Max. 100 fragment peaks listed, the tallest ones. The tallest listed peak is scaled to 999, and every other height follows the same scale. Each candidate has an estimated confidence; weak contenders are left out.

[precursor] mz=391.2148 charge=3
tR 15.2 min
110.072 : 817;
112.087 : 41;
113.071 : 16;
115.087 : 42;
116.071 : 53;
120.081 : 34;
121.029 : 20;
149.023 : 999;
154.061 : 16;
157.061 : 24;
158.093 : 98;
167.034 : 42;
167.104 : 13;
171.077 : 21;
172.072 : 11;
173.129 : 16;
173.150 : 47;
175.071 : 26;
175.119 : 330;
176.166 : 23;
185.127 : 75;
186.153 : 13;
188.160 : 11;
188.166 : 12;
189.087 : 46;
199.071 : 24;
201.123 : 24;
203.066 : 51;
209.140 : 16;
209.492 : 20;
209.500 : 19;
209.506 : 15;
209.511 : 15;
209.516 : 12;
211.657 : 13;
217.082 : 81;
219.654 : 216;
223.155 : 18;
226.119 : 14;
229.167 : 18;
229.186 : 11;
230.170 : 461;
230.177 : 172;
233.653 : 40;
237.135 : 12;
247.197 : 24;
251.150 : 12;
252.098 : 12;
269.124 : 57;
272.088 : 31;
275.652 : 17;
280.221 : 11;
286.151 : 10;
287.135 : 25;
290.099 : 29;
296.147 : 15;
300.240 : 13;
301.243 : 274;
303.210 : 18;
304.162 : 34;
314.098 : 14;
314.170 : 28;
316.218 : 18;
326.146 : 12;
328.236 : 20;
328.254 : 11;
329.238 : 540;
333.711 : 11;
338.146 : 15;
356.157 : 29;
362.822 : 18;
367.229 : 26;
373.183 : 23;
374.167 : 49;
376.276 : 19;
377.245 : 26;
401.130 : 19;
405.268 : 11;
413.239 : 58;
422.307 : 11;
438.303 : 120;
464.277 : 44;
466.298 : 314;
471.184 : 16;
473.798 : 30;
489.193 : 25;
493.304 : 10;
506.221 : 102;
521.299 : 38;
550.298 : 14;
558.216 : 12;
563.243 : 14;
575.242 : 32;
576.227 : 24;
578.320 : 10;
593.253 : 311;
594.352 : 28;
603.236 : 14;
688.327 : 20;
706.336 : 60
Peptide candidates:
* [TMT6plex]-VHLSDSER [firm]
Calculated monoisotopic mass: 1170.6196 Da; Mass error: +2.5 ppm; Bonds covered: 6 of 7; Species: Homo sapiens; Residues the ladder does not order: D5-S6
Peak assignments: {"immonium H": 110.072, "immonium R-NH3": 112.087, "y1-NH3": 158.093, "internal LS-CO": 173.129, "internal SD-CO": 175.071, "y1": 175.119, "internal SE-CO": 189.087, "internal SE-H2O": 199.071, "internal LS": 201.123, "internal SD": 203.066, "internal SE": 217.082, "internal HL-CO": 223.155, "tag ion": 230.170, "b2++": 233.653, "internal HL": 251.150, "internal SDS-H2O": 272.088, "y2-H2O": 286.151, "y2-NH3": 287.135, "internal SDS": 290.099, "a1": 301.243, "y2": 304.162, "b1": 329.238, "b4++": 333.711, "y3-H2O": 373.183, "y3-NH3": 374.167, "a2": 438.303, "b2": 466.298, "y4-NH3": 489.193, "y4": 506.221, "y5-H2O": 575.242, "y5-NH3": 576.227, "y5": 593.253, "y6-H2O": 688.327, "y6": 706.336}

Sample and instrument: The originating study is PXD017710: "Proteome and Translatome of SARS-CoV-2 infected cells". Material from Homo sapiens was analysed. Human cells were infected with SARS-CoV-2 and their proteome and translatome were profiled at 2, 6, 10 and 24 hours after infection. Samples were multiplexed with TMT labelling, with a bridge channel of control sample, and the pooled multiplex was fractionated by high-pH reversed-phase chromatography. Methanol/chloroform precipitation, urea lysis, LysC/trypsin digestion, C18 SepPak desalting, TMT labelling, pooling, high-pH reversed-phase fractionation (8 fractions); Q Exactive HF. Sample conditions: run type: fraction series; material: cells; fraction: 7. Proteolysis: trypsin. For these measurements the instrument was Q Exactive HF and fragmentation was done by HCD.